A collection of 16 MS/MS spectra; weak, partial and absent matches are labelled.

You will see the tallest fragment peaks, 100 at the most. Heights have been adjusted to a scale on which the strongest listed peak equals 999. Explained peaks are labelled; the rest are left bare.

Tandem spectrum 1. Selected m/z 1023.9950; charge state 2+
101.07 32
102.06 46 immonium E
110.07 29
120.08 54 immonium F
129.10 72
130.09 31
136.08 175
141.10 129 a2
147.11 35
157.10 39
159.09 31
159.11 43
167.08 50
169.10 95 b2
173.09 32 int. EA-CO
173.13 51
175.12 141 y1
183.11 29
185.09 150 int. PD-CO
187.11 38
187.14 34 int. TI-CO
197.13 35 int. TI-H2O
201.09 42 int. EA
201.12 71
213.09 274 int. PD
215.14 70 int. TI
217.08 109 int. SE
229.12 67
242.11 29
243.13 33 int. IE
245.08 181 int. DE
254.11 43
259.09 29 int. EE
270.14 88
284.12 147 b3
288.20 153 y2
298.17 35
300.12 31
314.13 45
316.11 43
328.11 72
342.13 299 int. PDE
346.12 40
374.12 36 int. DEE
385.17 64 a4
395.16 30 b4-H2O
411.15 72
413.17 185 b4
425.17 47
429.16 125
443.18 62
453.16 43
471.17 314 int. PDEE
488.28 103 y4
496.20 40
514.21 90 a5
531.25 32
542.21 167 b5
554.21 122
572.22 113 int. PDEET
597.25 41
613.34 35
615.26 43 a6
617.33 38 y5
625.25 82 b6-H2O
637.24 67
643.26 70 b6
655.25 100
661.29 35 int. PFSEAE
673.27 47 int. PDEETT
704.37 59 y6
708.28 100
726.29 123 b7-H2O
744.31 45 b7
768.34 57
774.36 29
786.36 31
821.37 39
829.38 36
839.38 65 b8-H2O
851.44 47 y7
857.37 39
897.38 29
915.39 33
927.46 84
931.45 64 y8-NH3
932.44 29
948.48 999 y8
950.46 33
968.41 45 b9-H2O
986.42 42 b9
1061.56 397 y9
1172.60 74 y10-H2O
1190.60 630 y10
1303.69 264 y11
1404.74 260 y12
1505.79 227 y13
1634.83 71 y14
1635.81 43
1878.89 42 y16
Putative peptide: APDEETTIELPFSEAELR (confidence 0.99)
Mods: none
Monoisotopic mass: 2045.9793 Da
Species: Drosophila melanogaster
Measured neutral mass: 2045.975 Da

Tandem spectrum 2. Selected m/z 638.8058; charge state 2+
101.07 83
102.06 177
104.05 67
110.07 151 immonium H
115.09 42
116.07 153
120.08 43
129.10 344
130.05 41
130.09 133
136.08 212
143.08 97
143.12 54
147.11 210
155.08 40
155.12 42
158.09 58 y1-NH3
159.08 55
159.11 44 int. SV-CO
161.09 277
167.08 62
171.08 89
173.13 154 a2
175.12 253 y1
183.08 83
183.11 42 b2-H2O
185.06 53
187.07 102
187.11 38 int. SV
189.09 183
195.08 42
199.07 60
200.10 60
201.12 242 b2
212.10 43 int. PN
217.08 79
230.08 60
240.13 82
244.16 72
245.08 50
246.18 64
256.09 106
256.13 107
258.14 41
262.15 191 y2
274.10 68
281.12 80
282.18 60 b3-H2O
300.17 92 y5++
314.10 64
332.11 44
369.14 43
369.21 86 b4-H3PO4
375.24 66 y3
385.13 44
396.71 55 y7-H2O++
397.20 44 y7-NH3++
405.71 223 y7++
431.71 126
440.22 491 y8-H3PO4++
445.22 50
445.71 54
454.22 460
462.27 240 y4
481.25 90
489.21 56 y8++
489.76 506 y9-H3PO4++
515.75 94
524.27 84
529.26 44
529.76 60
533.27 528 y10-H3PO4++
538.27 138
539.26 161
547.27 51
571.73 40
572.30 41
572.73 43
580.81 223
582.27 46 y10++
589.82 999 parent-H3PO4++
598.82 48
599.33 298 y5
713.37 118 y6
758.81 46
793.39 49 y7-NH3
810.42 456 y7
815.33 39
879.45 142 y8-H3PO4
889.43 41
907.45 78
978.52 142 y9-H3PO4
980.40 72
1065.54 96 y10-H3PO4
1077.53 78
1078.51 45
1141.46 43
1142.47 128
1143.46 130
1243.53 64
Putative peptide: LSVS[+79.9663]PNHSISR (confidence 0.99)
Mods: phosphorylation on S4
Monoisotopic mass: 1275.5973 Da
Measured neutral mass: 1275.597 Da

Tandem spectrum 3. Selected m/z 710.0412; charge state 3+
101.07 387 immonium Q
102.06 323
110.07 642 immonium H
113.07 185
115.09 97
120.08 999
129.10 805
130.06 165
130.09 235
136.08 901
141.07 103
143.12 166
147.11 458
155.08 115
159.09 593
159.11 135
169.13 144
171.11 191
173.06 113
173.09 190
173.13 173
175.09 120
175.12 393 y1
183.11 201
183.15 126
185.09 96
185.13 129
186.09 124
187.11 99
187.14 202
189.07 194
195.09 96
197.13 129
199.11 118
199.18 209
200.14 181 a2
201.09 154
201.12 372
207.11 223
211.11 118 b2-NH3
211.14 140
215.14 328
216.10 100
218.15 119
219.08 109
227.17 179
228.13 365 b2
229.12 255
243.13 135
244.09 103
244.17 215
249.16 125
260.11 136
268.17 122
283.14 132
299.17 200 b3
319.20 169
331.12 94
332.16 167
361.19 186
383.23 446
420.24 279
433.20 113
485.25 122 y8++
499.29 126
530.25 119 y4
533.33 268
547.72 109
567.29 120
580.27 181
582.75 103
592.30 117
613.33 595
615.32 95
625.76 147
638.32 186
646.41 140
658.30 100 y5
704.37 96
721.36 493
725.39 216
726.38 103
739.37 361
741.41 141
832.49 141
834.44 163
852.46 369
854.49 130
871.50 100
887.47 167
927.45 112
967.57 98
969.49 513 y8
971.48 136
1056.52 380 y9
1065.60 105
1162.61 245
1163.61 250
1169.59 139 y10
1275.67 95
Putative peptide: LNAQSLAM[+15.9949]LLSPTLQMSHR with an M+1 precursor (confidence 0.90)
Mods: oxidation on M8
Monoisotopic mass: 2126.0976 Da
Species: Drosophila melanogaster
Measured neutral mass: 2127.102 Da (M+1 peak)

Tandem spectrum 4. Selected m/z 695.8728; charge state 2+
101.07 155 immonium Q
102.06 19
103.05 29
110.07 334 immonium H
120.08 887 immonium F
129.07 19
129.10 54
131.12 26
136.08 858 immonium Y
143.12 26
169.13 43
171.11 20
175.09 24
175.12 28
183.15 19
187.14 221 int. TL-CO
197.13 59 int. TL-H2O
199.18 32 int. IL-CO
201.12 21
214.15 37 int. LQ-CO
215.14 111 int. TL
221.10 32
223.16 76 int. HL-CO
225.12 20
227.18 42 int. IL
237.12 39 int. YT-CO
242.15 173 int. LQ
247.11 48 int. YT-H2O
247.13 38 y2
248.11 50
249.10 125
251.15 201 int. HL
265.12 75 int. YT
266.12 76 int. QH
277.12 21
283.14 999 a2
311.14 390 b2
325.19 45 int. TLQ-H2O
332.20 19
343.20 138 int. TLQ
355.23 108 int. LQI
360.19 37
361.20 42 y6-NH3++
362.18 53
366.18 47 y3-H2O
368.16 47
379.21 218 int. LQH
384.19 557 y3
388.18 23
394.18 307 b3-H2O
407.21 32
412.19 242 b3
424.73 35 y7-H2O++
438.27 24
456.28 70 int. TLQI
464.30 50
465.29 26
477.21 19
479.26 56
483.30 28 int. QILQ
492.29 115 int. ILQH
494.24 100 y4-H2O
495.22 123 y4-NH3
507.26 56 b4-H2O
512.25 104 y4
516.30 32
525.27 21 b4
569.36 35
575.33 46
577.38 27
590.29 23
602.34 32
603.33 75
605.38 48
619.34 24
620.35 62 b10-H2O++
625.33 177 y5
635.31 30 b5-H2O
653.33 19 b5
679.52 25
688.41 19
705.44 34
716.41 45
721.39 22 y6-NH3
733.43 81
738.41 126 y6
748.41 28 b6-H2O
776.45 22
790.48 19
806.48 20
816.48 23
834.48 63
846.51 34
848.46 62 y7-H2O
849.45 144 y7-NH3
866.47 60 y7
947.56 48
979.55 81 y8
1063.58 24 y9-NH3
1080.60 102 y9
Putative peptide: FYTLQILQHLD (confidence 0.99)
Mods: none
Monoisotopic mass: 1389.7293 Da
Species: Drosophila melanogaster
Measured neutral mass: 1389.731 Da

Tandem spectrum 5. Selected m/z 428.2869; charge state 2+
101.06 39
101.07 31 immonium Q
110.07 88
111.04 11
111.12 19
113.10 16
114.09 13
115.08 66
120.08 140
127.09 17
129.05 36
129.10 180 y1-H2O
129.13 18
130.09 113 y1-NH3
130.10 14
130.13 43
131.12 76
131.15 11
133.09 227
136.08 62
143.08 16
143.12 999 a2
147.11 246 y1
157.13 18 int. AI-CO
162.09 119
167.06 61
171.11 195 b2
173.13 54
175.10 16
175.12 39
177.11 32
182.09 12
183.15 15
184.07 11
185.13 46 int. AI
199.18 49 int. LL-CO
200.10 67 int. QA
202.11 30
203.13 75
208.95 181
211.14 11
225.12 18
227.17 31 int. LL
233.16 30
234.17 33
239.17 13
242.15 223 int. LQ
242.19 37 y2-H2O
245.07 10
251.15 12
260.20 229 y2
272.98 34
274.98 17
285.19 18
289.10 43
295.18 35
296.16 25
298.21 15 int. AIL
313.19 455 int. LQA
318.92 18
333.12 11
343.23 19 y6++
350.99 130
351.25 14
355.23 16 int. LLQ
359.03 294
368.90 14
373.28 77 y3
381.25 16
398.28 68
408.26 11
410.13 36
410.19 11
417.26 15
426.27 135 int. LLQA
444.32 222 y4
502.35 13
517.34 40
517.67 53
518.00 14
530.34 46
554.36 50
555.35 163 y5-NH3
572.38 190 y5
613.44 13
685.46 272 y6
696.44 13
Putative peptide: GLLQAILK (confidence 0.99)
Mods: none
Monoisotopic mass: 854.5589 Da
Measured neutral mass: 854.559 Da

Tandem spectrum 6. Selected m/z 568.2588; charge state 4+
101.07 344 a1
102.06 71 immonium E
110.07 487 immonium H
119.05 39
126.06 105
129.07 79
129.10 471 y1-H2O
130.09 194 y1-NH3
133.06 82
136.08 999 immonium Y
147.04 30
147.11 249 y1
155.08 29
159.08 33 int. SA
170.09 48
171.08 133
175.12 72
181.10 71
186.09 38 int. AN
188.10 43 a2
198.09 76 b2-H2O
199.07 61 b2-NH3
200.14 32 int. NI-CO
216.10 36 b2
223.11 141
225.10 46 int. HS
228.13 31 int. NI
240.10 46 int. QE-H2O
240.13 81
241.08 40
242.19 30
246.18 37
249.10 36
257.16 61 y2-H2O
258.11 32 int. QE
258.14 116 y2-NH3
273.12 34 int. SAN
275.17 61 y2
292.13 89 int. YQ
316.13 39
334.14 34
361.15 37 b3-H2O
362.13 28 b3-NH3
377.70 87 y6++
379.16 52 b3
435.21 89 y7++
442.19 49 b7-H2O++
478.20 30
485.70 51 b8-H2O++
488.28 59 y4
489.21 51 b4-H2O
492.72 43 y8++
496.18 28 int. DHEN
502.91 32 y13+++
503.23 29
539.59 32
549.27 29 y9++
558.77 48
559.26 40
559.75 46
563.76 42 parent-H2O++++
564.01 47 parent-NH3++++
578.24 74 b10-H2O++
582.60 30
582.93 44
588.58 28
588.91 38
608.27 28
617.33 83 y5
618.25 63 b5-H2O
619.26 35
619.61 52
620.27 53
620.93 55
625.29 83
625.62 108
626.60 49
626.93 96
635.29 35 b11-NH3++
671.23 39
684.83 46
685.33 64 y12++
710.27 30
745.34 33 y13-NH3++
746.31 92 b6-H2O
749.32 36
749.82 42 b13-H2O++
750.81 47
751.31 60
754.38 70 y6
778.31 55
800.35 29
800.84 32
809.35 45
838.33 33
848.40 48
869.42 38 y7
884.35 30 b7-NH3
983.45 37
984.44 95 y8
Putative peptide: QSYQEQHSANIN[+0.9840]DHENVQK (confidence 0.95)
Mods: deamidation on N12
Monoisotopic mass: 2268.9996 Da
Measured neutral mass: 2269.006 Da

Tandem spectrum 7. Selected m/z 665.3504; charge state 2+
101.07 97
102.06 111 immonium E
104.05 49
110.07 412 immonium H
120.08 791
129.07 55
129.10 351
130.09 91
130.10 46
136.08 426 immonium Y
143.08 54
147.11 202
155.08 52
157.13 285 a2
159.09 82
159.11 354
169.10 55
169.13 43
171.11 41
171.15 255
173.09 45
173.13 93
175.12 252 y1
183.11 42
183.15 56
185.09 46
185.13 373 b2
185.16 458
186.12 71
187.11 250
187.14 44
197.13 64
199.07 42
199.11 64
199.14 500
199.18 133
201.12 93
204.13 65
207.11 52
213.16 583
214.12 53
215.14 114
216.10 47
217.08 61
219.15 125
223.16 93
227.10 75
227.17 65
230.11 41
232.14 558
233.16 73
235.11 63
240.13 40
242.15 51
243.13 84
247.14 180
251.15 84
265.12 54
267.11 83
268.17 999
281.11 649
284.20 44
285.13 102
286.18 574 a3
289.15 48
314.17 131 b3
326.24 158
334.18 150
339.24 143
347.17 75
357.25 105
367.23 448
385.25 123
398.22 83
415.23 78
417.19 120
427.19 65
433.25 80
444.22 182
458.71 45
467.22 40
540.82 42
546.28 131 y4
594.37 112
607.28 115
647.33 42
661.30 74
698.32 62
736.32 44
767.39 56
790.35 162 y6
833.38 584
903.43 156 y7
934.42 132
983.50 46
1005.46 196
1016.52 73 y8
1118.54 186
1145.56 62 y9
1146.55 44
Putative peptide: ALELLEDYHAR (confidence 0.75) or anything else (confidence 0.25)
Measured neutral mass: 1328.686 Da

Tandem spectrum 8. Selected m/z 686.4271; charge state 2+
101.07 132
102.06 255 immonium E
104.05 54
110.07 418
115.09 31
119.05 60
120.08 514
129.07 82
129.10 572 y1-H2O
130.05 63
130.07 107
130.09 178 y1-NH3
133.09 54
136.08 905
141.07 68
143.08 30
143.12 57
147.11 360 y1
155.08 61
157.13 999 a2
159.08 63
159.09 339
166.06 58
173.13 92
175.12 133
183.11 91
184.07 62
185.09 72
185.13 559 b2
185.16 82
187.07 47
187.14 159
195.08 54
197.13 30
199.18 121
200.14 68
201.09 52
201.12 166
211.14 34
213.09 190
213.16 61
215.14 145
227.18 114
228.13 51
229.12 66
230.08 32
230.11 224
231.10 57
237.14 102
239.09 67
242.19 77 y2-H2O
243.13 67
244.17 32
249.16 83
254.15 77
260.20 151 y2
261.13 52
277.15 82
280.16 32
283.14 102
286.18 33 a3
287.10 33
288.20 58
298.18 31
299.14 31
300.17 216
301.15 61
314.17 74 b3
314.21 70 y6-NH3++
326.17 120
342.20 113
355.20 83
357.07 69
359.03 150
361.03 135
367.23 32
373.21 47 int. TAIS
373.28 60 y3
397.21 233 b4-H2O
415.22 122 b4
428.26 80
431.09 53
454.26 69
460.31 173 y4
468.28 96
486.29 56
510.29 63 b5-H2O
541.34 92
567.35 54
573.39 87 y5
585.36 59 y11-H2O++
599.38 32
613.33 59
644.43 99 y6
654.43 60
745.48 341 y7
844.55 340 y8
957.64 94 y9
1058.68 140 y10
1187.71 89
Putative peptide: AIETLVTAISLIK (confidence 0.99)
Mods: none
Monoisotopic mass: 1370.8385 Da
Species: Drosophila melanogaster
Measured neutral mass: 1370.840 Da

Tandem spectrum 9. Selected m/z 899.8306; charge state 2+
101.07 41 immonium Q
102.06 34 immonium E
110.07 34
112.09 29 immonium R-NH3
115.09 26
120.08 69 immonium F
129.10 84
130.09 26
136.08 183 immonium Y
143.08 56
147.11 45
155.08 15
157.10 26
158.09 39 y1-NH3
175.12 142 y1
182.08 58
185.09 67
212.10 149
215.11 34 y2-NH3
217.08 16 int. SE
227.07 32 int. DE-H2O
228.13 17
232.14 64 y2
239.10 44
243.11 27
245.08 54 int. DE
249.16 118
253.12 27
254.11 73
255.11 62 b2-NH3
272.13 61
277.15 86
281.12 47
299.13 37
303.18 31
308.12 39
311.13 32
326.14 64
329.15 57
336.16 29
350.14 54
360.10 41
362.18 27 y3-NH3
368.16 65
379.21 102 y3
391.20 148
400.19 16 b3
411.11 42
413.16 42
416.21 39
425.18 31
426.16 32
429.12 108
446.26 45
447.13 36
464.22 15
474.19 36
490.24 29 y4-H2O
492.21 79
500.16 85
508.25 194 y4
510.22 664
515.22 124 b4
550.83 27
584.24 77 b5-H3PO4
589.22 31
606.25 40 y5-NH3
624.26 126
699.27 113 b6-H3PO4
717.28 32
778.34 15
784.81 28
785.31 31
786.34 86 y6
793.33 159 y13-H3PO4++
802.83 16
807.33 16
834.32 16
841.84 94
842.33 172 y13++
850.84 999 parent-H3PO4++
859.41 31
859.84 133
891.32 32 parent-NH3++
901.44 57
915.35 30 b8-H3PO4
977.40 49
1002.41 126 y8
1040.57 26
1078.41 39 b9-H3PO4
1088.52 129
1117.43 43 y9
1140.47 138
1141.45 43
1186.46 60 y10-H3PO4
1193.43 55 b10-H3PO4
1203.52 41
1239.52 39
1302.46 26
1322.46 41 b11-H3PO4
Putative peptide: DRQDS[+79.9663]DSEYDEFGR (confidence 0.99)
Mods: phosphorylation on S5
Monoisotopic mass: 1797.6479 Da
Species: Drosophila melanogaster
Measured neutral mass: 1797.647 Da

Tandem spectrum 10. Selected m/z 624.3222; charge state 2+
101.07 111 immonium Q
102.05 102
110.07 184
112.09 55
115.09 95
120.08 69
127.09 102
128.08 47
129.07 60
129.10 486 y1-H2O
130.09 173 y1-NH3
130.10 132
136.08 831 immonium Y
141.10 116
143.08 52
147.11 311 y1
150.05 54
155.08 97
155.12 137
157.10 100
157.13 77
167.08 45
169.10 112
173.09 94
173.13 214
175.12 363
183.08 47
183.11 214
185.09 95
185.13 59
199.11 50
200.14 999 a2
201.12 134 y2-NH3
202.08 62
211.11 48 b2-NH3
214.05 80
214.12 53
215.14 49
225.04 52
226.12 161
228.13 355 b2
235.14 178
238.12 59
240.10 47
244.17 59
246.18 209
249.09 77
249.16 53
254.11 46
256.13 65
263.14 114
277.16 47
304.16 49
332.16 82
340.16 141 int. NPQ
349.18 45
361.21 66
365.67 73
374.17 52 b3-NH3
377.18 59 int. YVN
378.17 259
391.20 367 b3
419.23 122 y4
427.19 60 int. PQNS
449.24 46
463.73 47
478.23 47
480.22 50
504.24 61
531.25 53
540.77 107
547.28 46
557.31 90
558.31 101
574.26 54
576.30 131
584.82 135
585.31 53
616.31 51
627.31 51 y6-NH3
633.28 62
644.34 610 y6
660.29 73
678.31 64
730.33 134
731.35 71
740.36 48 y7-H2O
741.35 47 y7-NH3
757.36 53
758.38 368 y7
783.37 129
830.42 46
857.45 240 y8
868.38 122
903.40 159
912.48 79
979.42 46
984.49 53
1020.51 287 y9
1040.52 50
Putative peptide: NLYVNPQNSAK (confidence 0.99)
Mods: none
Monoisotopic mass: 1246.6306 Da
Species: Drosophila melanogaster
Measured neutral mass: 1246.630 Da

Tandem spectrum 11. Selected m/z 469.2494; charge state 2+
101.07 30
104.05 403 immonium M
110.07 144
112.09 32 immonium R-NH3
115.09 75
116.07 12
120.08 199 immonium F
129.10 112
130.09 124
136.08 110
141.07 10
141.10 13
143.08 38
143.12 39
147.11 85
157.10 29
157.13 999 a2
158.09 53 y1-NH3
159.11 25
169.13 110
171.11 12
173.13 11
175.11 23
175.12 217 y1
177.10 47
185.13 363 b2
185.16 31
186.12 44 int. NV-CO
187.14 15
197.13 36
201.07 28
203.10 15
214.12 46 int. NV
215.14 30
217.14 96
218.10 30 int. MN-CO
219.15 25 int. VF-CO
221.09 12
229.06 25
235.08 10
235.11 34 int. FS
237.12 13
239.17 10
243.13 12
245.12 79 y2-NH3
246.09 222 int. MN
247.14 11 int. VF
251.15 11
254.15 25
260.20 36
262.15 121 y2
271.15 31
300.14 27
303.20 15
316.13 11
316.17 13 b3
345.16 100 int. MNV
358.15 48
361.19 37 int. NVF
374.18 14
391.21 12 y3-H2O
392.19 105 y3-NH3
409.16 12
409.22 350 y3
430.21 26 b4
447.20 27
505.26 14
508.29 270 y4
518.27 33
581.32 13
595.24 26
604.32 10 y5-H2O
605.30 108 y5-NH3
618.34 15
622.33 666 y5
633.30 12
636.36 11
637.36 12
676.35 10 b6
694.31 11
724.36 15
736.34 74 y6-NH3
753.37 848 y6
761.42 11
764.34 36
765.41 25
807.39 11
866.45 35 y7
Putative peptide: ALMNVFSR (confidence 0.99)
Mods: none
Monoisotopic mass: 936.4851 Da
Species: Drosophila melanogaster
Measured neutral mass: 936.484 Da

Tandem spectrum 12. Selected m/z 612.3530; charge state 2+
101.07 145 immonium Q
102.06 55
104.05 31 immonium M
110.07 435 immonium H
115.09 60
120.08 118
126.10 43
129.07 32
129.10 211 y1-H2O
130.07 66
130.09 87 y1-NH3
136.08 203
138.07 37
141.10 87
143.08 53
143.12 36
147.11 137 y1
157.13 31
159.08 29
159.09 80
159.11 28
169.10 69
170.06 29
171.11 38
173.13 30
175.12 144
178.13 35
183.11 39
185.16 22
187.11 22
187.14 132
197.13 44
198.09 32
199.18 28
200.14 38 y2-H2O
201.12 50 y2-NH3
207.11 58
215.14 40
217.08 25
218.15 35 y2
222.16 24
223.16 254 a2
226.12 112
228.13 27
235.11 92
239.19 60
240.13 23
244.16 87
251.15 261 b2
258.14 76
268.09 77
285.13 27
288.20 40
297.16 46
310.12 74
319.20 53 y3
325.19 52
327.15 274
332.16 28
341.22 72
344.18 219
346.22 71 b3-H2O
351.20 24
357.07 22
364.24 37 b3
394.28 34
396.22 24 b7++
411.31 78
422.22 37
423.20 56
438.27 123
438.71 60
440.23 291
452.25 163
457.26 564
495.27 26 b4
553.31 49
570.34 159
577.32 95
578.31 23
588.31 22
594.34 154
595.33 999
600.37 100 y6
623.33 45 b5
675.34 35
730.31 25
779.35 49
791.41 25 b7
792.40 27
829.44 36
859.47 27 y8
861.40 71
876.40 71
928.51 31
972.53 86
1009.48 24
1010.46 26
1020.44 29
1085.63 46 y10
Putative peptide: HLIMQPALTAK with an M+1 precursor (confidence 0.95)
Mods: none
Monoisotopic mass: 1221.6904 Da
Species: Drosophila melanogaster
Measured neutral mass: 1222.691 Da (M+1 peak)

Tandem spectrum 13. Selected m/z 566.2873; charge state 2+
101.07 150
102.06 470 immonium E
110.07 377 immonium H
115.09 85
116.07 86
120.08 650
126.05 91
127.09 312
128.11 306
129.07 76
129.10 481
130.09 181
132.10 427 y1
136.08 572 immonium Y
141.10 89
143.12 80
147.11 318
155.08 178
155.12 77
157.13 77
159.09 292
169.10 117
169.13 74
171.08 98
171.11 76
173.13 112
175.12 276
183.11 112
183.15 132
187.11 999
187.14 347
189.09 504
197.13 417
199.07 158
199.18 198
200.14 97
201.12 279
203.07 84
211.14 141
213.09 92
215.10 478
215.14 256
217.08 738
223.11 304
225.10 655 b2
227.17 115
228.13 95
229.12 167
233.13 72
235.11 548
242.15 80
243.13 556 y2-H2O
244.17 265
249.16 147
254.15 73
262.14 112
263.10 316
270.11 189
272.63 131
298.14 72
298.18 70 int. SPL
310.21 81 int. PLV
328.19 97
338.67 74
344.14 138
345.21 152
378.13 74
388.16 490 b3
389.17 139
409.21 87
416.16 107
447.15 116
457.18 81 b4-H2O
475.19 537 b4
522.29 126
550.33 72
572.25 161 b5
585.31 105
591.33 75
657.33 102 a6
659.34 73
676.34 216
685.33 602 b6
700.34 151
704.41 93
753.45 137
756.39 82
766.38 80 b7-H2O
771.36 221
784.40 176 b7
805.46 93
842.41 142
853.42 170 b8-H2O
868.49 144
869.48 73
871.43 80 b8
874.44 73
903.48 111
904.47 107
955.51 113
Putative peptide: SHYSPLVSEI (confidence 0.99)
Mods: none
Monoisotopic mass: 1130.5608 Da
Species: Drosophila melanogaster
Measured neutral mass: 1130.560 Da

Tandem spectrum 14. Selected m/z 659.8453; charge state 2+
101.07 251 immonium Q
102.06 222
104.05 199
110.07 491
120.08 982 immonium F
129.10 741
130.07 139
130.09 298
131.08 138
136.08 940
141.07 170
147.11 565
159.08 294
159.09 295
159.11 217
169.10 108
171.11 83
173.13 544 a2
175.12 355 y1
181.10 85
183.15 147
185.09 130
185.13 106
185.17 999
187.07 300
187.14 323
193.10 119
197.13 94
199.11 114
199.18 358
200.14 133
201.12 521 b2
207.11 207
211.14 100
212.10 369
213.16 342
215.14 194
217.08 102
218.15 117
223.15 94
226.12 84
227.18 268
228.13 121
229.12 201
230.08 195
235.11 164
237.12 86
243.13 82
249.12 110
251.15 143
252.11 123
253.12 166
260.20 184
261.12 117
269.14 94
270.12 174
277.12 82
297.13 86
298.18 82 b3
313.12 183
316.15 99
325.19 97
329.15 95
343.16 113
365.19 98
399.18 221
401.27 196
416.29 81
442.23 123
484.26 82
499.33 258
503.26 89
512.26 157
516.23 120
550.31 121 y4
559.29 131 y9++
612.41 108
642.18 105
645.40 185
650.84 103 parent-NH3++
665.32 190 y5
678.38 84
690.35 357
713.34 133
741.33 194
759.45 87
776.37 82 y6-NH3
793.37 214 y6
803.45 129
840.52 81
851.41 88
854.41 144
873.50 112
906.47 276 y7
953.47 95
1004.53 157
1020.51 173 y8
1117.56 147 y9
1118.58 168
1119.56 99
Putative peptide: LSPNLQDFLDR with an M+1 precursor (confidence 0.95)
Mods: none
Monoisotopic mass: 1316.6725 Da
Species: Drosophila melanogaster
Measured neutral mass: 1317.676 Da (M+1 peak)

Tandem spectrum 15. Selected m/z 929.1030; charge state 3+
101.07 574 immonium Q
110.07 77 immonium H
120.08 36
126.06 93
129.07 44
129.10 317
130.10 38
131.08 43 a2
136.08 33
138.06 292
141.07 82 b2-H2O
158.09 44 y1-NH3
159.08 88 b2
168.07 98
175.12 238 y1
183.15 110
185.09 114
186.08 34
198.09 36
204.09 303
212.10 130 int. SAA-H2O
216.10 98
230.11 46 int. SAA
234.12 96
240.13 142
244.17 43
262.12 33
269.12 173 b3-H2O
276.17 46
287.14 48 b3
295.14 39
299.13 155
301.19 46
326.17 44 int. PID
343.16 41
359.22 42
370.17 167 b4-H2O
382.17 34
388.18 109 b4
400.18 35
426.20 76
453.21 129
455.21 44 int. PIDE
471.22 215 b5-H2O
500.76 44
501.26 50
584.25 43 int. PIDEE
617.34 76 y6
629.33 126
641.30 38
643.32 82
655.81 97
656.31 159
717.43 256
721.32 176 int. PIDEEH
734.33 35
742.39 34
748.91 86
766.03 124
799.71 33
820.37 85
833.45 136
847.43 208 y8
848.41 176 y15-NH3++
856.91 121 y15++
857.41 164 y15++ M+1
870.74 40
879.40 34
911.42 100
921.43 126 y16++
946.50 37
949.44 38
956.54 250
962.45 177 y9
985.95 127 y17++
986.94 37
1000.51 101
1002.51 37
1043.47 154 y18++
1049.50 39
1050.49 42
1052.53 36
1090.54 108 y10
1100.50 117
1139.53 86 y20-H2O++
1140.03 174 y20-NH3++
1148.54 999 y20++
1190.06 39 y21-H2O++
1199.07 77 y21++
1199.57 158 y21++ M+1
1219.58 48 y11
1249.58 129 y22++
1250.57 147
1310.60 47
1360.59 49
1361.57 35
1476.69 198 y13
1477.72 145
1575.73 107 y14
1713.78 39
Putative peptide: ASQTTPIDEEHVEQEKDTENSAAVR with an M+1 precursor (confidence 0.99)
Mods: none
Monoisotopic mass: 2783.2846 Da
Species: Drosophila melanogaster
Measured neutral mass: 2784.287 Da (M+1 peak)

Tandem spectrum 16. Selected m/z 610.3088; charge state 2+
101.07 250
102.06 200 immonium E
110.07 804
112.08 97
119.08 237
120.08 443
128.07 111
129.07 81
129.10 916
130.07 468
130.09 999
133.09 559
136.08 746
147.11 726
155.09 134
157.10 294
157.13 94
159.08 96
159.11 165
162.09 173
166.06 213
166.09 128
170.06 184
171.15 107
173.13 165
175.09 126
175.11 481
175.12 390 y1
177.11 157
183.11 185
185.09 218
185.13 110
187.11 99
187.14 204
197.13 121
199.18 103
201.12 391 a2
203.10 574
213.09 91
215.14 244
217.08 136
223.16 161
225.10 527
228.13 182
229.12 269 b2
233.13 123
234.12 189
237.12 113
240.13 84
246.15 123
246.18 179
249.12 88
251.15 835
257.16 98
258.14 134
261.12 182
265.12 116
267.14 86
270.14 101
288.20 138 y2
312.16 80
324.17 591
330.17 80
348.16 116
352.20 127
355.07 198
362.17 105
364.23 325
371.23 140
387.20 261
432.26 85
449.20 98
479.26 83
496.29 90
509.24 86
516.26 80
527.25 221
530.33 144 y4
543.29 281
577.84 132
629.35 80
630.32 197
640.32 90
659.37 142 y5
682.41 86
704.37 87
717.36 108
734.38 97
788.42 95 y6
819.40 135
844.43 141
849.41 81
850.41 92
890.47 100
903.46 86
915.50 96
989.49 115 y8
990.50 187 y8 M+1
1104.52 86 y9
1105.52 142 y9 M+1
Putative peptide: LDSNEEELLR with an M+2 precursor (confidence 0.90)
Mods: none
Monoisotopic mass: 1216.5935 Da
Species: Drosophila melanogaster
Measured neutral mass: 1218.603 Da (M+2 peak)

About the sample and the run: Material from Drosophila melanogaster was analysed. The protease used was trypsin. Acquisition details: instrument Q Exactive, fragmentation HCD.